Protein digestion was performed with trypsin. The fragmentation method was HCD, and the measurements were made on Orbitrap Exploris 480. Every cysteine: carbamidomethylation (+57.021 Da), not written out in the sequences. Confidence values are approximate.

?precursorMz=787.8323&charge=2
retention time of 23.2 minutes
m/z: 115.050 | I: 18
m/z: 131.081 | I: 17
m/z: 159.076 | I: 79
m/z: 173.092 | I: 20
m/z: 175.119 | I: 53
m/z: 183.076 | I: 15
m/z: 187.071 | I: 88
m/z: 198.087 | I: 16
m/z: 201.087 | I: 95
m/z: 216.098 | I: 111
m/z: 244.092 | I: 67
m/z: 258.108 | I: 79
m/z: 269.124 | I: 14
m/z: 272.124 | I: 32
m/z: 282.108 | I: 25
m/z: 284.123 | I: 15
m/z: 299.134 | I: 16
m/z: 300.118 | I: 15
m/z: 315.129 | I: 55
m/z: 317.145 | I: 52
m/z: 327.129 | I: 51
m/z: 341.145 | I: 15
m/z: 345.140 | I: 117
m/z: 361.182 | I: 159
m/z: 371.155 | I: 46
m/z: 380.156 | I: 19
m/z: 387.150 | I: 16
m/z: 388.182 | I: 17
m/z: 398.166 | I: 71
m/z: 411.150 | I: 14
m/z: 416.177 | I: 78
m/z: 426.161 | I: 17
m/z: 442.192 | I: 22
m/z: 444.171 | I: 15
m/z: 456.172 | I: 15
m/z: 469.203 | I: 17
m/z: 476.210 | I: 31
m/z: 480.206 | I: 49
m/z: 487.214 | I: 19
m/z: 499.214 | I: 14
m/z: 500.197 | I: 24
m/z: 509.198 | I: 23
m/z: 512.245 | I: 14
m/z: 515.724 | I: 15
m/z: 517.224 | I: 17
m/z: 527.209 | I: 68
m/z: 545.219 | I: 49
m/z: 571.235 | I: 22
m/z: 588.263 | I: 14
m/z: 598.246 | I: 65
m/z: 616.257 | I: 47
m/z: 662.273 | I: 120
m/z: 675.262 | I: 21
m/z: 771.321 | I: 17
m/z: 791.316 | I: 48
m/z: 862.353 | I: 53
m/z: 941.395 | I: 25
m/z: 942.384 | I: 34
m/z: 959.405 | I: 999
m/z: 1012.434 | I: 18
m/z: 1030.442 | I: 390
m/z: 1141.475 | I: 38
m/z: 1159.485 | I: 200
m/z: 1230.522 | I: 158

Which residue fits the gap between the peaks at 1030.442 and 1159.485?
The two peaks differ by 129.043; this matches glutamate (E), residue mass 129.043.

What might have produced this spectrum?
  TGGEAEAPAEGEN[Deamidated]GER: almost certain, 99%

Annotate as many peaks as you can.
- int. GG, 115.050
- a2, 131.081
- b2, 159.076
- int. EA-CO, 173.092
- y1, 175.119
- int. EA-H2O, 183.076
- int. GE, 187.071
- b3-H2O, 198.087
- int. EA, 201.087
- b3, 216.098
- int. GGE, 244.092
- int. GEA, 258.108
- int. AEA, 272.124
- int. GGEA, 315.129
- a4, 317.145
- b4-H2O, 327.129
- b4, 345.140
- y3, 361.182
- int. GEAE, 387.150
- a5, 388.182
- b5-H2O, 398.166
- b5, 416.177
- y4, 476.210
- y9++, 480.206
- y10++, 515.724
- a6, 517.224
- b6-H2O, 527.209
- b6, 545.219
- y11-H2O++, 571.235
- a7, 588.263
- b7-H2O, 598.246
- b7, 616.257
- y6, 662.273
- y7, 791.316
- y8, 862.353
- y9-H2O, 941.395
- y9-NH3, 942.384
- y9, 959.405
- y10-H2O, 1012.434
- y10, 1030.442
- y11-H2O, 1141.475
- y11, 1159.485
- y12, 1230.522

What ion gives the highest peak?
The signal at m/z 959.405 corresponds to y9, namely the last 9 residues (PAEGENGER), charge 1+.

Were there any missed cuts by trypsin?
None.